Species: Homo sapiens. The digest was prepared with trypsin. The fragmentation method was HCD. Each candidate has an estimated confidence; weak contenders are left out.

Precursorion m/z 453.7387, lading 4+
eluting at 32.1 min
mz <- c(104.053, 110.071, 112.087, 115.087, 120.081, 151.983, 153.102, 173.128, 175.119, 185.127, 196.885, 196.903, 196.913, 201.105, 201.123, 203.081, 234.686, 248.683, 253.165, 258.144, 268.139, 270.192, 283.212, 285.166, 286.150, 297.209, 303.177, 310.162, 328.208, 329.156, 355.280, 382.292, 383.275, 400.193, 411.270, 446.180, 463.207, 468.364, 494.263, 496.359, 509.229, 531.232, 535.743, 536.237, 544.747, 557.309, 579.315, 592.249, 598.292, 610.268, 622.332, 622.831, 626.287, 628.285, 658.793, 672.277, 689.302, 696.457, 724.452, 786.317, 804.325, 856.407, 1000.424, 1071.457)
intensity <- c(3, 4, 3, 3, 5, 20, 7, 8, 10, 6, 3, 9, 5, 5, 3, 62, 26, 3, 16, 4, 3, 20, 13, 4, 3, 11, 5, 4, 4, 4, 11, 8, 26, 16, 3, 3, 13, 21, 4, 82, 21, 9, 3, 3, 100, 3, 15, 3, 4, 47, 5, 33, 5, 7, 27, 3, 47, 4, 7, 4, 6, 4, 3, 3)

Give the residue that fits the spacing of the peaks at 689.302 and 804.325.
A residue mass of 115.027, that of aspartate (D), matches the observed gap of 115.023.

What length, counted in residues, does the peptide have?
It contains 15 residues.

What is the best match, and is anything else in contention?
* IRILPMAGRDPEC[Carbamidomethyl]QR, 99%

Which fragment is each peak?
175.119 y1+; 303.177 y2+; 463.207 y3+; 592.249 y4+; 689.302 y5+; 804.325 y6+; 509.229 y8++; 544.747 y9++; 610.268 y10++; 658.793 y11++; 270.192 b2+; 383.275 b3+; 496.359 b4+; 248.683 b4++; 297.209 b5++; 724.452 b6+; 285.166 y2-H2O+; 286.150 y2-NH3+; 446.180 y3-NH3+; 672.277 y5-NH3+; 786.317 y6-H2O+; 1000.424 y8-NH3+; 1071.457 y9-NH3+; 535.743 y9-H2O++; 536.237 y9-NH3++; 253.165 b2-NH3+; 355.280 a3+; 468.364 a4+; 696.457 a6+; 329.156 internal GRD; 400.193 internal AGRD; 628.285 internal PMAGRD; 104.053 Imm-M; 112.087 Imm-R-NH3

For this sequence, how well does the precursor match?
Theoretical m/z = 453.7396, thus error = -2.1 ppm.